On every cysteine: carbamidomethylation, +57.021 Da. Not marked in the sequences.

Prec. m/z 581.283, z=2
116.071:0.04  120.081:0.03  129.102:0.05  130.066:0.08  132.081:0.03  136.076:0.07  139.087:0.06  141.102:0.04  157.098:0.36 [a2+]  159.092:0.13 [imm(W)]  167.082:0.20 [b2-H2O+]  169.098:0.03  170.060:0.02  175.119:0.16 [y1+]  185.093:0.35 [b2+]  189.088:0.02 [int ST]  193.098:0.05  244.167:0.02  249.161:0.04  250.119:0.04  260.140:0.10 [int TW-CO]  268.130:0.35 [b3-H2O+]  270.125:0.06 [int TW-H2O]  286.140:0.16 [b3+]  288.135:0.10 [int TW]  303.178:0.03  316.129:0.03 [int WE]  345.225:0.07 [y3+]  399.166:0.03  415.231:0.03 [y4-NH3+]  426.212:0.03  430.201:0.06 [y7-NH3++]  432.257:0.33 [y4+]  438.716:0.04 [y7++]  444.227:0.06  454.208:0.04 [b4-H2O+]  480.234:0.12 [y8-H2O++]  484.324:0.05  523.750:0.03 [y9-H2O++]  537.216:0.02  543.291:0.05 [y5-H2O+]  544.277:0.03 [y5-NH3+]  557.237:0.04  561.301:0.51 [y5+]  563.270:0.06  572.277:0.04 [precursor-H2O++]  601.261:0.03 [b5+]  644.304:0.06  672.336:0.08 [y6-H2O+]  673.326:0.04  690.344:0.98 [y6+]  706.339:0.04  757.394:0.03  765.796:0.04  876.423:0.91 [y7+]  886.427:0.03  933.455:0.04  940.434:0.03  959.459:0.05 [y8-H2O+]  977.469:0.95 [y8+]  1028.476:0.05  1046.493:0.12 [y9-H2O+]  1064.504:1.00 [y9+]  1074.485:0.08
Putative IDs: {"PSTWEESGLR": "very strong, 99%"}
Monoisotopic mass: 1160.5462 Da; Cleavages seen: 8 of 9; Protein match: rRNA methyltransferase 3, mitochondrial (MRM3, Q9HC36); Residues: 84-93; Protein's organism: Homo sapiens

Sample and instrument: Material from Homo sapiens was analysed. Fragmentation used: HCD.